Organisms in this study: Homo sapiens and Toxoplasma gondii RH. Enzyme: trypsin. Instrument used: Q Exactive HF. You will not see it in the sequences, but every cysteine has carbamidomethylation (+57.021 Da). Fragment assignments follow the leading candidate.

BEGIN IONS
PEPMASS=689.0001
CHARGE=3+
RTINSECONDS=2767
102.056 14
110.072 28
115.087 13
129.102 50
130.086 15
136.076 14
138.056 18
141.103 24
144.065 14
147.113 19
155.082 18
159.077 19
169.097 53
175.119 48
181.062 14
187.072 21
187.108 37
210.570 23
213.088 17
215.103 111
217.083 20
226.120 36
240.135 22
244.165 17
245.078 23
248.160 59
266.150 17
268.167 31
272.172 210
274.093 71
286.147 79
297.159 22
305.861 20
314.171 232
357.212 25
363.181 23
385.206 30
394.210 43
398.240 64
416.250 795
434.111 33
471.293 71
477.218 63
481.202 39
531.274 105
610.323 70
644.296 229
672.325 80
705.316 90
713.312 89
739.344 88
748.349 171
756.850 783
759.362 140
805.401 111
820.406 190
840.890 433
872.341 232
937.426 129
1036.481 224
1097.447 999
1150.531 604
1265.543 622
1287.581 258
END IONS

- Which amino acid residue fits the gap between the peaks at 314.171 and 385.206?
  The separation is 71.035, consistent with alanine (A) at residue mass 71.037.

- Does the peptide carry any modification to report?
  The answer is no.

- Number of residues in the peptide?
  Residues: 20.

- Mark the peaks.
  102.056 is immonium E; 110.072 is immonium H; 129.102 is y1-H2O; 130.086 is y1-NH3; 141.103 is int. AP-CO; 147.113 is y1; 169.097 is int. AP; 187.108 is a2; 213.088 is int. DP; 215.103 is b2; 217.083 is int. SE; 226.120 is int. PQ; 240.135 is int. APA; 248.160 is y2; 266.150 is int. PAP; 268.167 is int. VAP; 314.171 is b3; 357.212 is a4; 385.206 is b4; 394.210 is int. PAPQ; 398.240 is y4-H2O; 416.250 is y4; 477.218 is int. PQHN; 531.274 is y5; 644.296 is y12++; 756.850 is y14++; 820.406 is y8; 840.890 is y16++; 1036.481 is y10; 1150.531 is y11; 1287.581 is y12

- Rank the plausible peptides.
  VDVAPAPQHNSETSTDPATK (almost certain, 99%)

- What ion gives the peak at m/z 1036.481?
  The signal at m/z 1036.481 is annotated y10: the last 10 residues (SETSTDPATK), charge 1+.

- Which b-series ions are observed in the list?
  b2, b3 and b4.

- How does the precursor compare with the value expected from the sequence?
  Theoretical m/z 688.9993; mass error +1.2 ppm.